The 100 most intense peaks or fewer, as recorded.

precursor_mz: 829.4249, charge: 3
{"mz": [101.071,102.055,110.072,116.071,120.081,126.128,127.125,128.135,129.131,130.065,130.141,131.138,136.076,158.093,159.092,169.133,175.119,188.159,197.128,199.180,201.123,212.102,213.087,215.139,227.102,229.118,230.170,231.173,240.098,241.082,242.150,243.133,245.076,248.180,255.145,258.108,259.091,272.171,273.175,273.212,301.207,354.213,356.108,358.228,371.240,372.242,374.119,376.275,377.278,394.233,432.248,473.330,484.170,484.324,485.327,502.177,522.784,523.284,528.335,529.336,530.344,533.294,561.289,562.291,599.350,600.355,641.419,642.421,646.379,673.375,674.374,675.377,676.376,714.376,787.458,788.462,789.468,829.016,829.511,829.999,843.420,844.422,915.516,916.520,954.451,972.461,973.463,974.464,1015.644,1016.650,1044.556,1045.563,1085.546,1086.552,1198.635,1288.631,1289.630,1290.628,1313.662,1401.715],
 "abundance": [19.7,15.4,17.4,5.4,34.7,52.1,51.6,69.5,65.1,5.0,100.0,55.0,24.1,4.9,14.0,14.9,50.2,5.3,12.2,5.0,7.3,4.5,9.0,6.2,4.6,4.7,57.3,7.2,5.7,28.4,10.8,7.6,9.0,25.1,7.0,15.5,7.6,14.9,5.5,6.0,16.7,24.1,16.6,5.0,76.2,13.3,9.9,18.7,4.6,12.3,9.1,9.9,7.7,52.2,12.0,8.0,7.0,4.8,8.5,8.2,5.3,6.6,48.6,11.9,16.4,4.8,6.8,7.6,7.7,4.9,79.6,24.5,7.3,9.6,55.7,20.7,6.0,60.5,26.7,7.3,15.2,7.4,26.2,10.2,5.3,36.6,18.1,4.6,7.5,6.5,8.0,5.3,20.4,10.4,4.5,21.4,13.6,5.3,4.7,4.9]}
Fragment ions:
175.119	y(1) +R
371.240	y(3) +PV
484.324	y(4) +I
599.350	y(5) +D
714.376	y(6) +D
843.420	y(7) +E
972.461	y(8) +E
1085.546	y(9) +I
1198.635	y(10) +L
1313.662	y(11) +D
301.207	b(1) +[+229.1629]-A
432.248	b(2) +M
561.289	b(3) +E
674.374	b(4) +L
787.458	b(5) +L
915.516	b(6) +Q
1044.556	b(7) +E
1288.631	b(9) +ED
1401.715	b(10) +L
158.093	y(1)-17
354.213	y(3)-17
954.451	y(8)-18
273.212	a(1)
533.294	a(3)
646.379	a(4)
169.133	PV-28 internal
197.128	PV internal
201.123	DL-28 internal
215.139	EL-28 internal
229.118	DL internal
240.098	QE-18 internal
241.082	EE-18 internal
242.150	LQ internal
243.133	EL internal
245.076	ED internal
258.108	QE internal
259.091	EE internal
356.108	EED-18 internal
374.119	EED internal
502.177	QEED internal
101.071	immonium Q
102.055	immonium E
230.170	intact tag
126.128	tag reporter
127.125	tag reporter
128.135	tag reporter
129.131	tag reporter
130.141	tag reporter
131.138	tag reporter
231.173	intact tag isotope
372.242	y(3) isotope
485.327	y(4) isotope
562.291	b(3) isotope
600.355	y(5) isotope
675.377	b(4) isotope
676.376	b(4) 2nd isotope
788.462	b(5) isotope
789.468	b(5) 2nd isotope
844.422	y(7) isotope
916.520	b(6) isotope
973.463	y(8) isotope
974.464	y(8) 2nd isotope
1045.563	b(7) isotope
1086.552	y(9) isotope
1289.630	b(9) isotope
1290.628	b(9) 2nd isotope
Best hit: [+229.1629]-AMELLQEEDLIEEDDIPVR (99%)
Modified residues: a TMT 6/10/11-plex tag on the N-terminus
Formula: C104[13C]4H177N24[15N]O39S
Monoisotopic mass: 2485.2461 Da
Backbone bonds with an ion: 17 of 18

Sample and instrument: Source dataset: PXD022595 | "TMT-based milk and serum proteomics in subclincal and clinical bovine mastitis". The sample was taken from Bos taurus. The sample: material: serum. The protease here was trypsin. What were the spectra measured on? Q Exactive.